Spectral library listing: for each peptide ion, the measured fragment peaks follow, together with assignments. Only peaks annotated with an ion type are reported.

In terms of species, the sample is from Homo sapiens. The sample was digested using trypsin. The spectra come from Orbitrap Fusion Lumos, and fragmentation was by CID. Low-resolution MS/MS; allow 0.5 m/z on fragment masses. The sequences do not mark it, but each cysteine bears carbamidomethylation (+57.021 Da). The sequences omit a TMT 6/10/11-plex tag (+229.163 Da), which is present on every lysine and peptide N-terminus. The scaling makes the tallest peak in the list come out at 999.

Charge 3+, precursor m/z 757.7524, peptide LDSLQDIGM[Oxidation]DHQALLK
> 376.4   394 = y1
> 458.4   249 = b2
> 470.0   246 = y6(2+)
> 489.5   478 = y2
> 602.6   475 = y3
> 629.5   148 = y9(2+)
> 673.7   999 = y4
> 686.1   838 = y10(2+)
> 735.9   123 = b11(2+)
> 784.6   123 = y5-17
> 786.6   123 = b5
> 800.1   627 = b12(2+)
> 801.6   401 = y5
> 835.6   463 = b13(2+)
> 892.1   429 = b14(2+)
> 901.5   931 = b6
> 902.5   180 = b6 isotope
> 907.5   171 = y14(2+)
> 1014.5   221 = b7
> 1333.6   174 = b10
Posterior probability: 99%

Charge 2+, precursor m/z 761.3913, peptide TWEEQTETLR
> 331.2   417 = b1
> 389.2   646 = y3
> 618.3   371 = a3
> 646.3   999 = b3
> 747.3   712 = y6
> 775.4   540 = b4
> 876.5   759 = y7
> 903.4   384 = b5
> 1005.5   833 = y8
> 1133.5   409 = b7
> 1191.5   530 = y9
> 1217.6   457 = b8-17
> 1330.6   527 = b9-17
Posterior probability: 99%

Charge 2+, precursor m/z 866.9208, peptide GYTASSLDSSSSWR
> 422.3   98 = a2
> 450.2   99 = b2
> 551.3   109 = b3
> 622.4   150 = b4 or y5
> 709.3   999 = y6
> 796.4   114 = b6
> 797.3   76 = b6 isotope
> 858.4   399 = p-18(2+)
> 1024.5   629 = y9
> 1111.5   100 = y10 or b9
> 1182.5   75 = y11
> 1283.6   119 = y12
> 1355.6   78 = b12-17
Posterior probability: 99%

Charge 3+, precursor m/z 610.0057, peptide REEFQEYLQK
> 322.7   148 = b3(2+)
> 376.2   608 = y1
> 460.3   243 = b5(2+)
> 487.3   181 = a2 or y2-17
> 504.3   709 = y2
> 505.3   107 = y2 isotope
> 524.8   999 = b6(2+)
> 592.9   115 = y7(2+)
> 604.1   386 = p-18(3+)
> 617.4   284 = y3
> 662.7   452 = b8(2+)
> 727.0   442 = b9(2+)
> 780.5   304 = y4
> 1048.4   152 = b6
Posterior probability: 99%

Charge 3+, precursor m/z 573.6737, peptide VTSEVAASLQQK
> 316.9   76 = y3(2+)
> 376.3   467 = y1
> 377.2   108 = y1 isotope
> 408.8   127 = b6(2+)
> 444.5   165 = b7(2+)
> 487.6   87 = b8(2+) or y7(2+)
> 504.3   295 = y2
> 535.6   999 = b9-18(2+)
> 544.6   139 = b9(2+)
> 568.1   89 = p-18(3+)
> 608.6   47 = b10(2+)
> 615.4   53 = y3-17
> 632.4   279 = y3
> 887.4   70 = b7
Posterior probability: 99%